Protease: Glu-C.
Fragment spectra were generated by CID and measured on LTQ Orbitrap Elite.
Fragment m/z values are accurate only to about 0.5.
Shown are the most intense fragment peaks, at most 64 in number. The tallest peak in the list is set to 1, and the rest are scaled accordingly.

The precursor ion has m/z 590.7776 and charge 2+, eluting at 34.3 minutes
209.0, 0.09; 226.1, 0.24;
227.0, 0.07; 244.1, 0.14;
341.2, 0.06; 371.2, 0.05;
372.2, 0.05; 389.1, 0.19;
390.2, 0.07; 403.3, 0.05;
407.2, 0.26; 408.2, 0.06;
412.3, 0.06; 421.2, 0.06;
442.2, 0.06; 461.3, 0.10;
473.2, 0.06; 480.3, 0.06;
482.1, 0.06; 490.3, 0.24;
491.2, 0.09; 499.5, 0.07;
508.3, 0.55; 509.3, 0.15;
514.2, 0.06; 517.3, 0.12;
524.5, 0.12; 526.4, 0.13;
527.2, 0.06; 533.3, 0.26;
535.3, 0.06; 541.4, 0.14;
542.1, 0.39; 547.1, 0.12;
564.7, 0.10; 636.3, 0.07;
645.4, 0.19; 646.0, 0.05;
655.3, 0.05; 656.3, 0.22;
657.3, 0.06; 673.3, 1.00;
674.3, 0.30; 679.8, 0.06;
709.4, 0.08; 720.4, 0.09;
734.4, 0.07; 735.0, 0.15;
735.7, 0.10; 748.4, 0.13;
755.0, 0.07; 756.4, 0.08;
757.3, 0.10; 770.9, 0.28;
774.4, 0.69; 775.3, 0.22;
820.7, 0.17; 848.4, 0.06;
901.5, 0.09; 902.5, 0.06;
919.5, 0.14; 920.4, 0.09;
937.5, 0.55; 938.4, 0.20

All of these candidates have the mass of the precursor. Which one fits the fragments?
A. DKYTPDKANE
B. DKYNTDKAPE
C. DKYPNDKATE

A, sequence DKYTPDKANE. Matched b and y ions: 12 for A, 6 for B and 6 for C.

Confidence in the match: near certain, 99%
Peak identities: 461.3 is y(4), 673.3 is y(6) +PD, 774.4 is y(7) +T, 937.5 is y(8) +Y, 533.3 is y(9)(2+) +K, 244.1 is b(2) +DK, 407.2 is b(3) +Y, 508.3 is b(4) +T, 720.4 is b(6) +PD, 848.4 is b(7) +K, 919.5 is b(8) +A, 517.3 is b(9)(2+) +N, 655.3 is y(6)-H2O, 656.3 is y(6)-NH3, 756.4 is y(7)-H2O, 757.3 is y(7)-NH3, 226.1 is b(2)-H2O, 389.1 is b(3)-H2O, 490.3 is b(4)-H2O, 901.5 is b(8)-H2O, 480.3 is a(4), 408.2 is b(3)+i, 509.3 is b(4)+i, 657.3 is y(6)-NH3+i, 674.3 is y(6)+i, 775.3 is y(7)+i, 938.4 is y(8)+i